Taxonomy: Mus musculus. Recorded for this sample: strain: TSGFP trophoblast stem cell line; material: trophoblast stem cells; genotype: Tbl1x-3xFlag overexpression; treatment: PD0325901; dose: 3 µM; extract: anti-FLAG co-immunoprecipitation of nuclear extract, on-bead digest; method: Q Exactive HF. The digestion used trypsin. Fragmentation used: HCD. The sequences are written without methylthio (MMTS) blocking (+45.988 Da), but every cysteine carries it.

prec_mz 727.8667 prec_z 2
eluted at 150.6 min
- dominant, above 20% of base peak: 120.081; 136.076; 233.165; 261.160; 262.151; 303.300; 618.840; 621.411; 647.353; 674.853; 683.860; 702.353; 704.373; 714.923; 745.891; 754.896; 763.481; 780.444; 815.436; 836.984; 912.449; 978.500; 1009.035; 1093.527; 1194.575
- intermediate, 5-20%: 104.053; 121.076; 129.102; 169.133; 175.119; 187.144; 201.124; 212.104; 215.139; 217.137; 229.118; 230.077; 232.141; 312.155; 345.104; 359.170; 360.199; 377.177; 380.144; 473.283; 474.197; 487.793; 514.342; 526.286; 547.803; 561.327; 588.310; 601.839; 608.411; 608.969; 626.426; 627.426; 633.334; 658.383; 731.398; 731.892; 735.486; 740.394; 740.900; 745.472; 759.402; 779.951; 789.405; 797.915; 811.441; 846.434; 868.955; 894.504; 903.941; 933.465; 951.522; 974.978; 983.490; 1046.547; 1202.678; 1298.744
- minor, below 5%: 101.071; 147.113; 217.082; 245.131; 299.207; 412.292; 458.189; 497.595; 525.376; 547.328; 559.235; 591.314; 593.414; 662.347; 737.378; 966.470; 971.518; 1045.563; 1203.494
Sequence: FLTDYLNDLQGR 99%
Chemical formula: C65H99N17O21
Precursor mass error: -0.9 ppm
Matched intensity: 32%
Backbone bonds with an ion: 10 of 11
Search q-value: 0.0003
Protein: BCL-6 corepressor (Bcor, Q8CGN4)
Protein's organism: Mus musculus
Measured neutral mass: 1453.719 Da
Fragment matches: {"Q immonium": 101.071, "F immonium": 120.081, "Y immonium": 136.076, "y1": 175.119, "y2": 232.141, "a2": 233.165, "b2": 261.160, "y3": 360.199, "int(TDY)": 380.144, "y4": 473.283, "y5": 588.310, "y6": 702.353, "y7": 815.436, "y8": 978.500, "y9": 1093.527, "y10": 1194.575}